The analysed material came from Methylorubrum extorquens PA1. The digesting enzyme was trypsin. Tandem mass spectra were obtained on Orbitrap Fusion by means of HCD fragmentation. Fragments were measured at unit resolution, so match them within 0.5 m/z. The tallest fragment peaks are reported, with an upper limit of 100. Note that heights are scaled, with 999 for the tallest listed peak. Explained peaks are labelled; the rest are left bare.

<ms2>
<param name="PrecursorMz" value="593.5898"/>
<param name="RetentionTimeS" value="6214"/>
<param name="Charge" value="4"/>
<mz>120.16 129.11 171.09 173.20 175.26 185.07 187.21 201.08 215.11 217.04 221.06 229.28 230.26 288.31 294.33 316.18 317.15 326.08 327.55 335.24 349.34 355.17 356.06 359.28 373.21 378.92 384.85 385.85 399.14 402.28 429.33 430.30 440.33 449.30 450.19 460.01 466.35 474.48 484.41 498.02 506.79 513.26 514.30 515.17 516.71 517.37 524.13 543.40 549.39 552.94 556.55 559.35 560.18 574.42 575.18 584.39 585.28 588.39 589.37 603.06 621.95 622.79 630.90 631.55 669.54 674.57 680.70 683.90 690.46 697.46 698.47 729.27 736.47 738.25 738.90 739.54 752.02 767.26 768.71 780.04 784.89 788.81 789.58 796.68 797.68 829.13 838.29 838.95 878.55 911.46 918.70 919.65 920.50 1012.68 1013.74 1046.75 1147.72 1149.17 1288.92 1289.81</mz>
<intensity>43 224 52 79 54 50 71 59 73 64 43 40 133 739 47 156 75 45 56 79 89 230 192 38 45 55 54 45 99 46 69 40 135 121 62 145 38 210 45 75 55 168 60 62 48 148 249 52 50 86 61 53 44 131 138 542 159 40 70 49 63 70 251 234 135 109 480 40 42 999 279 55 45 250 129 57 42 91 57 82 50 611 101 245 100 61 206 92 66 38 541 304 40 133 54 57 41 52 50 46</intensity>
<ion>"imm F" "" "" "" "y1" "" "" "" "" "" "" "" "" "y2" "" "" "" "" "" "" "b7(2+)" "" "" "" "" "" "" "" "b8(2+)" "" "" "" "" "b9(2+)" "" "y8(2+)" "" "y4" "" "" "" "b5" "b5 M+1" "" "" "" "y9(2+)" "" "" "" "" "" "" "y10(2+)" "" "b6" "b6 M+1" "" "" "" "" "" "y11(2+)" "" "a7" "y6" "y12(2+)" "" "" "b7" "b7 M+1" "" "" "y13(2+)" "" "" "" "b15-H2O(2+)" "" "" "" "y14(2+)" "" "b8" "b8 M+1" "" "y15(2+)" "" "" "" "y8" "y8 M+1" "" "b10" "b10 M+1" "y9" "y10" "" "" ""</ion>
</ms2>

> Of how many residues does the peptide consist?
22 residues in total.

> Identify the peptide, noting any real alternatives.
ARGLDAIVTDVLTKPFSLADLR
Chance of being right: 99%
Alternatives: none

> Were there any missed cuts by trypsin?
Missed after R2; count 1.